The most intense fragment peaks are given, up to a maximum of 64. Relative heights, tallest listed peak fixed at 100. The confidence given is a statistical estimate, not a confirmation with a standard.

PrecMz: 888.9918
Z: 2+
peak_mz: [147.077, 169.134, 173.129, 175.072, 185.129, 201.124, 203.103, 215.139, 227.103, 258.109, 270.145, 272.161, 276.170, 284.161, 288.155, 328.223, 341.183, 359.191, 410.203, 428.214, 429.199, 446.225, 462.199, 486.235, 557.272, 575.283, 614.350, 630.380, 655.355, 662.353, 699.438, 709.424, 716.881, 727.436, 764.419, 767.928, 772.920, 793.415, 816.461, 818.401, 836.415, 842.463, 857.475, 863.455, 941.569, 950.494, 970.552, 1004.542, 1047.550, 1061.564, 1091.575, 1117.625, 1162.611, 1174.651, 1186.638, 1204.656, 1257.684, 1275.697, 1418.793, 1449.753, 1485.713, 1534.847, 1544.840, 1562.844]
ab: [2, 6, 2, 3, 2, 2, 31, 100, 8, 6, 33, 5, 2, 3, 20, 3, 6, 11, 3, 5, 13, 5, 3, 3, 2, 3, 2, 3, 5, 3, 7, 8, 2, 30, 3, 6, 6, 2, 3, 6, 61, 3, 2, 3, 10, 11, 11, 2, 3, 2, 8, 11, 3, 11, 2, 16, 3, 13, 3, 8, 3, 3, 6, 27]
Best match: SSIASFKDPKISTSLPV (95%)
Calculated mass: 1775.9669 Da
Error: +1.2 ppm
Bonds covered: 9 of 16
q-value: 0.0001
From protein: Plastin-2 (Lcp1, Q61233)
Taxon: Mus musculus
Residues the ladder does not order: F6-D8, P9-K10, S12-S14, P16-V17
Annotated peaks:
147.077,a2
173.129,internal SI-CO
175.072,b2
185.129,internal IA
201.124,internal SI
215.139,y2
270.145,b3-H2O
272.161,internal SIA
276.170,internal FK
288.155,b3
328.223,y3
341.183,b4-H2O
359.191,b4
428.214,b5-H2O
446.225,b5
575.283,b6-H2O
614.350,internal PKISTS
772.920,b15-H2O(2+)
818.401,b8-H2O
836.415,b8
941.569,y9
1061.564,b10
1174.651,b11
1418.793,y13
1449.753,b14
1534.847,a15
1544.840,b15-H2O
1562.844,b15

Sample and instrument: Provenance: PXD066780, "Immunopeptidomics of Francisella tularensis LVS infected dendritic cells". The peptides went into the measurement without being digested by a protease. Instrument | Q Exactive.